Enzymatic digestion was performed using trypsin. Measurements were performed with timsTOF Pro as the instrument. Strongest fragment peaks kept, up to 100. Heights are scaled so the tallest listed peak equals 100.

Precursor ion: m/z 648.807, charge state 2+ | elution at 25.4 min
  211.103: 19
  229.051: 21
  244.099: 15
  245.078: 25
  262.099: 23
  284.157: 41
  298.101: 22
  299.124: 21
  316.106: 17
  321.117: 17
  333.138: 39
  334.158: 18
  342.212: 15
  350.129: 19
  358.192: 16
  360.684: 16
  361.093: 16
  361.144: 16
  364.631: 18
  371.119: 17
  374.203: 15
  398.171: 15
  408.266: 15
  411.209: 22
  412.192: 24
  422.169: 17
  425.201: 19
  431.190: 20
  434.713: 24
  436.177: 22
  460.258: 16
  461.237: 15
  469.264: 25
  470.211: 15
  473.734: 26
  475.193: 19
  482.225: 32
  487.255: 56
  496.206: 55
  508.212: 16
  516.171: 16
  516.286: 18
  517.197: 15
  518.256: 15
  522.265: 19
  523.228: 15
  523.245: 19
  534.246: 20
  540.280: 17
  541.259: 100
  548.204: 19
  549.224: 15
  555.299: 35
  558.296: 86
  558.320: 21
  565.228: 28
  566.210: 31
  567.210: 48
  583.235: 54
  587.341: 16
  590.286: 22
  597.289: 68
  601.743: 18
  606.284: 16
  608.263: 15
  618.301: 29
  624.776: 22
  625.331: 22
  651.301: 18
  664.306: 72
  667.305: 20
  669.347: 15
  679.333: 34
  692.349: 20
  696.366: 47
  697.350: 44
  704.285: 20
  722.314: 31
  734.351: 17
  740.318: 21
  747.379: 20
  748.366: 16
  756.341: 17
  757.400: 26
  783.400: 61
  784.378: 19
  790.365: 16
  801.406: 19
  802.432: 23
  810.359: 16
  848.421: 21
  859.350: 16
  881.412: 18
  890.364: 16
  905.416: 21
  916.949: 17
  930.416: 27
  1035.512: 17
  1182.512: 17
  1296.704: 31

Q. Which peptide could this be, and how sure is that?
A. STLANAGVSYANE
Estimated probability: 99%

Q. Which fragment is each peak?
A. 245.078 (y2-NH3), 262.099 (y2), 284.157 (b3-H2O), 333.138 (y3), 487.255 (b5), 496.206 (y4), 540.280 (b6-H2O), 541.259 (b6-NH3), 558.296 (b6), 565.228 (y5-H2O), 566.210 (y5-NH3), 583.235 (y5), 597.289 (b7-H2O), 664.306 (y6-H2O), 696.366 (b8-H2O), 697.350 (b8-NH3), 783.400 (b9-H2O), 784.378 (b9-NH3), 801.406 (b9), 810.359 (y8), 1035.512 (b11)